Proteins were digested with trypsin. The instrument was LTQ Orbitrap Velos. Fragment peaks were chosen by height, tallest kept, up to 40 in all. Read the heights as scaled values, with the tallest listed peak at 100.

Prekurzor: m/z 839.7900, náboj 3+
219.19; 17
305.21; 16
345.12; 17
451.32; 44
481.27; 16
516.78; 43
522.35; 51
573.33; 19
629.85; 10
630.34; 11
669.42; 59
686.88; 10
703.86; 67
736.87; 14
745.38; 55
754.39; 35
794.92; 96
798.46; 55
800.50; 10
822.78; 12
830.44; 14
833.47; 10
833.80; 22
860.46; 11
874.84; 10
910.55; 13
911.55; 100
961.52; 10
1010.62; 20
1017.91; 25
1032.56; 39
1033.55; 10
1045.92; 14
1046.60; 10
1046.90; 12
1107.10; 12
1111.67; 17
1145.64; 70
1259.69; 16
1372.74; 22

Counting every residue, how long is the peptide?
18 residues in total.

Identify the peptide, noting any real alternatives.
(itraq8)-ASVDGLNAINM(ox)TVLEFAK(itraq8), 0.90

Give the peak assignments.
ion	m/z
whole tag	305.21
y1	451.32
y2	522.35
y8++	629.85
y3	669.42
y9++	686.88
y4	798.46
parent-H2O+++	833.80
y5	911.55
b7	961.52
y6	1010.62
b8	1032.56
y7	1111.67
b9	1145.64
b10	1259.69
y9	1372.74

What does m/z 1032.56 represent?
m/z 1032.56, ion b8, the first 8 residues (ASVDGLNA), charge 1+.

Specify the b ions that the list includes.
b7, b8, b9 and b10.

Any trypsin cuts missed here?
No.